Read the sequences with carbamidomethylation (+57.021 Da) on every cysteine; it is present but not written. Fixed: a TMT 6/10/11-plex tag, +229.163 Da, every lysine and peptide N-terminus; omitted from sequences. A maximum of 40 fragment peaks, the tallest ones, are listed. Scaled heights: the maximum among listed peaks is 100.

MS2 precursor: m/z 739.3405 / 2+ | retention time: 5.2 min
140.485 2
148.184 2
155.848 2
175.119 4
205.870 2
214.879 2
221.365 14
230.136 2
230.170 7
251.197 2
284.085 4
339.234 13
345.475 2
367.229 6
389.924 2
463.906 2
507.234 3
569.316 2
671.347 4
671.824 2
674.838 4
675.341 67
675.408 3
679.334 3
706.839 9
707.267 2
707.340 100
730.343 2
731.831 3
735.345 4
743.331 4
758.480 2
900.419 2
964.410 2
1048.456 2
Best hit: HM(ox)GGDVENM(ox)AR [90%]
PTMs: oxidation on M2 and oxidation on M9 | Elemental formula: C55[13C]4H97N18[15N]O21S2 | Theoretical neutral mass: 1476.6652 Da | Share of listed intensity explained: 53% | Bonds covered: 5 of 10 | Protein: Malto-oligosyltrehalose synthase (treY, A0ABX6NFD4) | Species: Oceanidesulfovibrio marinus | Measured neutral mass: 1476.666 Da
Interpreted peaks:
140.485 2 none
148.184 2 none
155.848 2 none
175.119 4 y1
205.870 2 none
214.879 2 none
221.365 14 none
230.136 2 none
230.170 7 intact tag
251.197 2 none
284.085 4 none
339.234 13 a1
345.475 2 none
367.229 6 b1
389.924 2 none
463.906 2 none
507.234 3 y4
569.316 2 none
671.347 4 y6-CH4SO
671.824 2 none
674.838 4 none
675.341 67 none
675.408 3 none
679.334 3 b5-CH4SO
706.839 9 none
707.267 2 none
707.340 100 prec-CH4SO²⁺
730.343 2 none
731.831 3 none
735.345 4 y6
743.331 4 b5
758.480 2 none
900.419 2 y9-CH4SO
964.410 2 y9
1048.456 2 none

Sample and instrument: The origin of the sample is Oceanidesulfovibrio marinus. Sample conditions: run type: fraction series; strain: CS1; material: cells. Cleavage enzyme: trypsin. Mass spectrometer Q Exactive Plus, fragmentation HCD.